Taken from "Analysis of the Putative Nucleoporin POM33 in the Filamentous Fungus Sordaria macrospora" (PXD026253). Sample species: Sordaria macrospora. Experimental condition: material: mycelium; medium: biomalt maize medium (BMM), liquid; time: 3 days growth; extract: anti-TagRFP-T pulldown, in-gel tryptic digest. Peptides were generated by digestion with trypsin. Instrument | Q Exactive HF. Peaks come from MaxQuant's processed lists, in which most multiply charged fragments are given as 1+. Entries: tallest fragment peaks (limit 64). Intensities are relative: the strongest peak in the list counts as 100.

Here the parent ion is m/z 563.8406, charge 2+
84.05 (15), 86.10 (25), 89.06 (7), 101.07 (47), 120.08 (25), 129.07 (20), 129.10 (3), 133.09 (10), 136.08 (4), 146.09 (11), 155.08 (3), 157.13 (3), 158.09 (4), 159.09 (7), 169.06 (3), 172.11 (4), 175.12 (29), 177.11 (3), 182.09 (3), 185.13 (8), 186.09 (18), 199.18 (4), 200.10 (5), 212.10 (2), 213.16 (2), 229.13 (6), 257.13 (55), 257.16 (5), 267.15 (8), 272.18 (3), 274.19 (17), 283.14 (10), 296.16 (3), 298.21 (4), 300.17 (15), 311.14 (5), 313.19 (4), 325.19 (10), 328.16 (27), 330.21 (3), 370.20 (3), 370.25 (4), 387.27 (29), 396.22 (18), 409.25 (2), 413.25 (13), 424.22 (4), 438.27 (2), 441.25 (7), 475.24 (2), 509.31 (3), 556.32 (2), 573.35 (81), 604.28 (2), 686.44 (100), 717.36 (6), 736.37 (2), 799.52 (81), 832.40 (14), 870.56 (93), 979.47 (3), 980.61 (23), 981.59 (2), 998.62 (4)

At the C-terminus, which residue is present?
Arginine, R.

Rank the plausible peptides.
AGQALLWLVR (very strong, 99%)

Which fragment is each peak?
| m/z | ion |
|---|---|
| 84.05 | immonium Q-NH3 |
| 86.10 | immonium L/I |
| 101.07 | a2+ |
| 129.07 | b2+ |
| 157.13 | internal-AL-CO |
| 158.09 | y1-NH3+ |
| 159.09 | immonium W |
| 172.11 | internal-QA-CO |
| 175.12 | y1+ |
| 185.13 | internal-AL |
| 186.09 | internal-GQ |
| 200.10 | internal-QA |
| 213.16 | internal-LV |
| 229.13 | a3+ |
| 257.13 | b3+ |
| 257.16 | y2-NH3+ |
| 274.19 | y2+ |
| 298.21 | internal-ALL |
| 300.17 | a4+ |
| 311.14 | b4-NH3+ |
| 313.19 | internal-QAL |
| 328.16 | b4+ |
| 370.25 | y3-NH3+ |
| 387.27 | y3+ |
| 413.25 | a5+ |
| 424.22 | b5-NH3+ |
| 441.25 | b5+ |
| 556.32 | y4-NH3+ |
| 573.35 | y4+ |
| 686.44 | y5+ |
| 799.52 | y6+ |
| 870.56 | y7+ |
| 981.59 | y8-NH3+ |
| 998.62 | y8+ |

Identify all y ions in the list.
y1, y2, y3, y4, y5, y6, y7 and y8.

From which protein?
Glycolipid transfer protein domain-containing protein (SMACR_01205, A0A8S8ZVZ2), residues 100 to 109.

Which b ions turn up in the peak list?
b2, b3, b4 and b5.

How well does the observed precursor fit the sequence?
The deviation from the calculated m/z of 563.8402 is +0.7 ppm.